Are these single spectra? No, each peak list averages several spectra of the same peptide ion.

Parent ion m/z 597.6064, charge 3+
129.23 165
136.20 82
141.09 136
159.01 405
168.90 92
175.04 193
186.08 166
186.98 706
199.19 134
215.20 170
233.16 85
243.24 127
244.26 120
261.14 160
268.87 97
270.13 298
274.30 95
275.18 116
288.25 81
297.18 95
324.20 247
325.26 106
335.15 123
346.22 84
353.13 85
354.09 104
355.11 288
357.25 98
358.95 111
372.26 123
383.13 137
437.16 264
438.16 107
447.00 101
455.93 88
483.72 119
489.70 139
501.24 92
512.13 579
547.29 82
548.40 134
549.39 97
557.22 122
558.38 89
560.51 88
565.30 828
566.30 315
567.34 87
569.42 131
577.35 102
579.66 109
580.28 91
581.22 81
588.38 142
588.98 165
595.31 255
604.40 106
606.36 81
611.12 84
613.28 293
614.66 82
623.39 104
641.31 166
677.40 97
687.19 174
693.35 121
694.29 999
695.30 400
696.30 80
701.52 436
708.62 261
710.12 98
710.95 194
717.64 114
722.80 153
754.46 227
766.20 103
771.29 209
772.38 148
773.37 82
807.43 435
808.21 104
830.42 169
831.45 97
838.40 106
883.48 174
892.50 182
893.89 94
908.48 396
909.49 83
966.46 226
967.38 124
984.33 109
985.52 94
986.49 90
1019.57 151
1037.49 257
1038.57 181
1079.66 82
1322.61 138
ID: GEGQPGDIETLEQLC(mmts)R
Match confidence: 99%
Modified residues: methylthio (MMTS) blocking on C15
Calculated mass: 1789.7975 Da
Intensity explained: 43%
From protein: NADH-quinone oxidoreductase subunit F (nuoF, P31979)
Position in protein: 374-389
Protein's organism: Escherichia coli
Residues the ladder does not order: G1-E2, G3-Q4, G6-D7
Explained peaks: 175.04 = y1 | 324.20 = y2 | 437.16 = y3 | 565.30 = y4 | 694.29 = y5 | 807.43 = y6 | 908.48 = y7 | 1037.49 = y8 | 1322.61 = y11 | 186.98 = b2 | 372.26 = b4 | 641.31 = b7 | 754.46 = b8 | 883.48 = b9 | 984.33 = b10 | 547.29 = y4-H2O | 701.52 = y12-H2O^2 | 355.11 = b4-NH3 | 159.01 = a2 | 438.16 = y3 13C | 566.30 = y4 13C | 695.30 = y5 13C | 909.49 = y7 13C | 1038.57 = y8 13C

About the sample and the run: Organism of origin: Escherichia coli. MS2 fragmentation method: HCD. MS2 resolution: low (0.5 m/z tolerance).